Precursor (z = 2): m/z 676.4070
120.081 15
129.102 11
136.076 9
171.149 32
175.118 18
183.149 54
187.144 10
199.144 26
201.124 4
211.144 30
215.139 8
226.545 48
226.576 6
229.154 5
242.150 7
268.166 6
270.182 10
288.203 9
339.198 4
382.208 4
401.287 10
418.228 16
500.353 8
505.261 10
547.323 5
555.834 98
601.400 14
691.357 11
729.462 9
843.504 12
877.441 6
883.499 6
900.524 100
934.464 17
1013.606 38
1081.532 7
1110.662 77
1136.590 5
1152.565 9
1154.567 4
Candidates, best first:
1. AGIPLGNQTVLLR: 99%
Modifications: none | Formula: C60H106N18O17 | Theoretical neutral mass: 1350.7983 Da | Mass error: +0.8 ppm | Explained intensity: 66% | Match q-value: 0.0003 | From protein: L-lysine 2,3-aminomutase (ablA, A0ABX5QU99) | Cleavage: one end was not made by the enzyme
What each peak is: y1 = 175.118, internal IP-CO = 183.149, internal TV = 201.124, internal IP = 211.144, b3 = 242.150, internal GIP = 268.166, y2 = 288.203, b4 = 339.198, internal PLGN = 382.208, y3 = 401.287, y4 = 500.353, y10-NH3++ = 547.323, y10++ = 555.834, y5 = 601.400, y6 = 729.462, y7 = 843.504, y8-NH3 = 883.499, y8 = 900.524, y9 = 1013.606, y10 = 1110.662

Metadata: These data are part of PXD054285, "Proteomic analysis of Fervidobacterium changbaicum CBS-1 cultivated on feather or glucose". The origin of the sample is Fervidobacterium changbaicum. The sample: strain: CBS-1; genome: CP026721. Enzymatic digestion was performed using trypsin. Tandem mass spectra were obtained on Orbitrap Exploris 480.